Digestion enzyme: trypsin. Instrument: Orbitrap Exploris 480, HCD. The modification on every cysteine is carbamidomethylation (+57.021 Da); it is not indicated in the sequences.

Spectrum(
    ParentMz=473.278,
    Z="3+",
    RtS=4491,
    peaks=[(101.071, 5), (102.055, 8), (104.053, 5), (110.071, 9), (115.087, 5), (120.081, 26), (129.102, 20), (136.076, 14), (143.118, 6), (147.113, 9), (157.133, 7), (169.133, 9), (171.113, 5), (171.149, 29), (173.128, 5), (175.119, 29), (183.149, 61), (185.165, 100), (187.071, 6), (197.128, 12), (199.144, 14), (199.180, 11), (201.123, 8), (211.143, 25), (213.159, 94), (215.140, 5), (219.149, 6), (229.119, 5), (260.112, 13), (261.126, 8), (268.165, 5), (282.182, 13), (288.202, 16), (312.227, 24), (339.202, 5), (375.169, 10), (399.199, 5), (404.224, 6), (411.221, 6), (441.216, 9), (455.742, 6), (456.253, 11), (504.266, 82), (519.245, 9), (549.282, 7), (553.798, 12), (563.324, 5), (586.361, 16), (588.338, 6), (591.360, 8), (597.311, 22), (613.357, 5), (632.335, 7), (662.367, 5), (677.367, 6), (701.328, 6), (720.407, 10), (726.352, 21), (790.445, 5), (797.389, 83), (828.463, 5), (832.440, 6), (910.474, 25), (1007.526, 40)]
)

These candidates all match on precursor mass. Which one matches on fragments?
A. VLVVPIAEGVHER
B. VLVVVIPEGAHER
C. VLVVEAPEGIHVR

VLVVPIAEGVHER, choice A.

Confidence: secure
Annotation:
102.055	immonium E
110.071	immonium H
169.133	internal VP-CO
171.149	internal VV-CO
175.119	y1
183.149	internal PI-CO
185.165	a2
187.071	internal EG
197.128	internal VP
199.144	internal VV
211.143	internal PI
213.159	b2
282.182	internal PIA
312.227	b3
399.199	y7^2
411.221	internal PIAE
441.216	y3
455.742	y8^2
504.266	y9^2
553.798	y10^2
597.311	y5
726.352	y6
797.389	y7
910.474	y8
1007.526	y9